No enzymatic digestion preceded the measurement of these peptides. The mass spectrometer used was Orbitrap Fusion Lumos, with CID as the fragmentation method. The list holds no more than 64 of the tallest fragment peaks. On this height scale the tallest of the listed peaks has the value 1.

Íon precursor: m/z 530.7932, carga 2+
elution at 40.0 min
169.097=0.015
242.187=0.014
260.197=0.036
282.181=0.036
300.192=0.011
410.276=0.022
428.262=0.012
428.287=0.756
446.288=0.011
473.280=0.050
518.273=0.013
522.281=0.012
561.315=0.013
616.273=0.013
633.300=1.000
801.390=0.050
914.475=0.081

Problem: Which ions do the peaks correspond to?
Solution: {"169.097": "internal PA", "242.187": "y2-H2O", "260.197": "y2", "282.181": "internal PAL", "410.276": "y4-H2O", "428.287": "y4", "473.280": "y8²⁺", "518.273": "b4", "522.281": "prec-NH3²⁺", "616.273": "b5-NH3", "633.300": "b5", "801.390": "b7", "914.475": "b8"}

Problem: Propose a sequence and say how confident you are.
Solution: DVFRDPALK
Posterior probability: 99%
Lower-ranked matches: none

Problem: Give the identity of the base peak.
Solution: The annotation at m/z 633.300 is b5, which stands for the first 5 residues (DVFRD), charge 1+.

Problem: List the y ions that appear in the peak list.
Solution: y2, y4 and y8.